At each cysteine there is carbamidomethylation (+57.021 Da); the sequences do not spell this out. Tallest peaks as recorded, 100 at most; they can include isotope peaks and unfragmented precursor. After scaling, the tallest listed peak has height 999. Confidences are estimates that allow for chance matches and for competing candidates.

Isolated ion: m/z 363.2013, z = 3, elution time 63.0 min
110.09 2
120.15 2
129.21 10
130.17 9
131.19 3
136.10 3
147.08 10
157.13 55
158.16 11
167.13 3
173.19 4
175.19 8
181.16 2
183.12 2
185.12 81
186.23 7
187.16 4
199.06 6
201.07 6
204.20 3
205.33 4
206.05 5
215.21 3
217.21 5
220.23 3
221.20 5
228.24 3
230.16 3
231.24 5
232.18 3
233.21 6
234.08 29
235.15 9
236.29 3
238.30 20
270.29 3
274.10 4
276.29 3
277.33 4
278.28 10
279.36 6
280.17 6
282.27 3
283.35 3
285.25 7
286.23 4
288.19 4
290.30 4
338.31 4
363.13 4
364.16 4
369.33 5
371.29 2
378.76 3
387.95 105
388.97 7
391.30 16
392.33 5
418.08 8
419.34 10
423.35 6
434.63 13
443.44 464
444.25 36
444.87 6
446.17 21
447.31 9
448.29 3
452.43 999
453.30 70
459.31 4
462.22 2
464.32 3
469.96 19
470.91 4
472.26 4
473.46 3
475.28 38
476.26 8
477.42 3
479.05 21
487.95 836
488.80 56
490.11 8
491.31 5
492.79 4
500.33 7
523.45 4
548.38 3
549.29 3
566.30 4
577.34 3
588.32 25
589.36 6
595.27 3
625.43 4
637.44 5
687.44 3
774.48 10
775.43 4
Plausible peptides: {"LAESVLHYR": 0.99}
Modifications: none; Mass error: -0.1 ppm; Share of listed intensity explained: 78%; Backbone bonds with an ion: 5 of 8; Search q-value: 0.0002; From protein: Phosphoglucosamine mutase (glmM, Q6MLS4); Taxon: Bdellovibrio bacteriovorus
Assignments: 452.43: y7^2, 487.95: y8^2, 443.44: y7-H2O^2, 387.95: y6^2, 185.12: b2, 475.28: y3, 588.32: y4, 238.30: y3^2, 476.26: y3 isotope, 589.36: y4 isotope

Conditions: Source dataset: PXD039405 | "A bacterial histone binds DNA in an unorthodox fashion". Sample conditions: organism: Bdellovibrio bacteriovorus; material: cells; extract: sucrose gradient top fraction (soluble cytosolic proteins); method: LTQ Orbitrap Velos, CID, 120 min stepped gradient. The digesting enzyme was trypsin. The fragments were produced by CID. Expect fragment mass errors of up to 0.5 m/z.